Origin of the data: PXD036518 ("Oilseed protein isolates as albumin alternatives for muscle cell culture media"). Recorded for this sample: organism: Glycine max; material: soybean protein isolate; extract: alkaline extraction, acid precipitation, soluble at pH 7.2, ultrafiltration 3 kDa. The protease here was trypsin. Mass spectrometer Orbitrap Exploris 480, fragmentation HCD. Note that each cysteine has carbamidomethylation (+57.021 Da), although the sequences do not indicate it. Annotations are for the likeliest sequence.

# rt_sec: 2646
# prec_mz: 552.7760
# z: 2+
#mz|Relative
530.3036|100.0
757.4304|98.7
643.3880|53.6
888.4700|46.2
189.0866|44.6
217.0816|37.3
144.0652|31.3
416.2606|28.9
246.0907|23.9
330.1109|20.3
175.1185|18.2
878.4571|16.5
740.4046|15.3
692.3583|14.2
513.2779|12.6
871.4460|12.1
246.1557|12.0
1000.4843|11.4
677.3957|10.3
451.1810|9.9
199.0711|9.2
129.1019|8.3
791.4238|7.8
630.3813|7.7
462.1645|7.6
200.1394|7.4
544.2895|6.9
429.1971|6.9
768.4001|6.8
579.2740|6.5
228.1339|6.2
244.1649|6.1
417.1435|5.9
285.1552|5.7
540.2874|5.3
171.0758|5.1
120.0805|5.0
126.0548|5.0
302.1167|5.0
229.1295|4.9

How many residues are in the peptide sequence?
It has 10 residues.

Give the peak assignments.
175.1185 is y1+ | 189.0866 is a2+ | 199.0711 is b2-H2O+ | 200.1394 is internal NI-CO | 217.0816 is b2+ | 228.1339 is internal NI | 229.1295 is y2-NH3+ | 246.0907 is internal MN | 246.1557 is y2+ | 285.1552 is internal ING | 330.1109 is b3-H2O+ | 416.2606 is y4+ | 462.1645 is b4+ | 513.2779 is y5-NH3+ | 530.3036 is y5+ | 643.3880 is y6+ | 740.4046 is y7-NH3+ | 757.4304 is y7+ | 871.4460 is y8-NH3+ | 888.4700 is y8+

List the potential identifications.
* DTMNINGLAR: 99%

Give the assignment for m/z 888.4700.
The annotation at m/z 888.4700 is y8+, which stands for the last 8 residues (MNINGLAR), charge 1+.

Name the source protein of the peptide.
Seed linoleate 9S-lipoxygenase-3 (LOX1.3, P09186, Glycine max), residues 553 to 562; the same sequence is also encoded elsewhere (other genes: 3).

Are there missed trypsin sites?
Missed cleavages: none.

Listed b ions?
b2 and b4.